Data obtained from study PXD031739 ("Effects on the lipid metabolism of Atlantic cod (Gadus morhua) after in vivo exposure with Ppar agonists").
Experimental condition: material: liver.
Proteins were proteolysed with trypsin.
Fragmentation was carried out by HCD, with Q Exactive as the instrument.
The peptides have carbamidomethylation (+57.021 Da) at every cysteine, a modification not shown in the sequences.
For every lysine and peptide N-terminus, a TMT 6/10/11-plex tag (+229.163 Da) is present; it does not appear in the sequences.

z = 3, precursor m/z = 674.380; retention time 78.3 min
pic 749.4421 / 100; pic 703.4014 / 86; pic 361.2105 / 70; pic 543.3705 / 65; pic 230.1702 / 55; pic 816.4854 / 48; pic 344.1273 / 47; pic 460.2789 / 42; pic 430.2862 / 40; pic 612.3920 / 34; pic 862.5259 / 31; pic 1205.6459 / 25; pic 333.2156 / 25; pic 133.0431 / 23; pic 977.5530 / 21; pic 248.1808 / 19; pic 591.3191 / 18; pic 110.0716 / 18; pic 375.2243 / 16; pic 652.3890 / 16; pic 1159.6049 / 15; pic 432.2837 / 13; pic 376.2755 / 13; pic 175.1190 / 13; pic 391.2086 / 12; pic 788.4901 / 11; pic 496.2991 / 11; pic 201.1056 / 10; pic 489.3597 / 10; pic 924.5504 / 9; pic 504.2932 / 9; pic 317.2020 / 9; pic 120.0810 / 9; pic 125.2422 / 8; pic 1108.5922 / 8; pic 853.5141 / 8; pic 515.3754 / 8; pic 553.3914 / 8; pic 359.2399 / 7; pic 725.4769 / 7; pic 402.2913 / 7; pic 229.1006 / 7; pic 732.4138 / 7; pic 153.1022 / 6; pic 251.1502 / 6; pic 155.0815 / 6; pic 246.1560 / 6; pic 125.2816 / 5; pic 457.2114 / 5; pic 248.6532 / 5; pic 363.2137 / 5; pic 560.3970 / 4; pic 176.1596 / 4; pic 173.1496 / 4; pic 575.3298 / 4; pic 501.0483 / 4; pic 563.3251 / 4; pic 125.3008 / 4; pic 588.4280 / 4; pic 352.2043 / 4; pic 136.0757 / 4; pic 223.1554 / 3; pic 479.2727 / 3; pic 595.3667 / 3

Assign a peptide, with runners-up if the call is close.
SLICLPMDLPGVHIAR (very high, 99%)

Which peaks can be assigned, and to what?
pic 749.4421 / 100 [y7]; pic 703.4014 / 86 [b4]; pic 361.2105 / 70 [?]; pic 543.3705 / 65 [b3]; pic 230.1702 / 55 [intact tag]; pic 816.4854 / 48 [b5]; pic 344.1273 / 47 [int PMD]; pic 460.2789 / 42 [?]; pic 430.2862 / 40 [b2]; pic 612.3920 / 34 [?]; pic 862.5259 / 31 [y8]; pic 1205.6459 / 25 [y11]; pic 333.2156 / 25 [?]; pic 133.0431 / 23 [immonium C(cam)]; pic 977.5530 / 21 [y9]; pic 248.1808 / 19 [?]; pic 591.3191 / 18 [?]; pic 110.0716 / 18 [immonium H]; pic 375.2243 / 16 [y7^2]; pic 652.3890 / 16 [y6]; pic 1159.6049 / 15 [b8]; pic 432.2837 / 13 [?]; pic 376.2755 / 13 [?]; pic 175.1190 / 13 [y1]; pic 391.2086 / 12 [int PGVH]; pic 788.4901 / 11 [a5]; pic 496.2991 / 11 [y4]; pic 201.1056 / 10 [int PM-CO]; pic 489.3597 / 10 [?]; pic 924.5504 / 9 [?]; pic 504.2932 / 9 [int PGVHI]; pic 317.2020 / 9 [b1]; pic 120.0810 / 9 [?]; pic 125.2422 / 8 [?]; pic 1108.5922 / 8 [y10]; pic 853.5141 / 8 [?]; pic 515.3754 / 8 [a3]; pic 553.3914 / 8 [?]; pic 359.2399 / 7 [y3]; pic 725.4769 / 7 [?]; pic 402.2913 / 7 [a2]; pic 229.1006 / 7 [int PM]; pic 732.4138 / 7 [y7-NH3]; pic 153.1022 / 6 [?]; pic 251.1502 / 6 [int HI]; pic 155.0815 / 6 [int PG]; pic 246.1560 / 6 [y2]; pic 125.2816 / 5 [?]; pic 457.2114 / 5 [int LPMD]; pic 248.6532 / 5 [y4^2]; pic 363.2137 / 5 [?]; pic 560.3970 / 4 [?]; pic 176.1596 / 4 [?]; pic 173.1496 / 4 [?]; pic 575.3298 / 4 [int PGVHIA]; pic 501.0483 / 4 [?]; pic 563.3251 / 4 [?]; pic 125.3008 / 4 [?]; pic 588.4280 / 4 [?]; pic 352.2043 / 4 [?]; pic 136.0757 / 4 [?]; pic 223.1554 / 3 [int HI-CO]; pic 479.2727 / 3 [y4-NH3]; pic 595.3667 / 3 [y5]

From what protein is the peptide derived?
Zgc:85777 (zgc:85777, A0A8C5C174), residues 230 to 245.

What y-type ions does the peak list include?
y1, y2, y3, y4, y5, y6, y7, y8, y9, y10 and y11.

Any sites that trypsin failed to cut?
None.

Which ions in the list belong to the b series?
b1, b2, b3, b4, b5 and b8.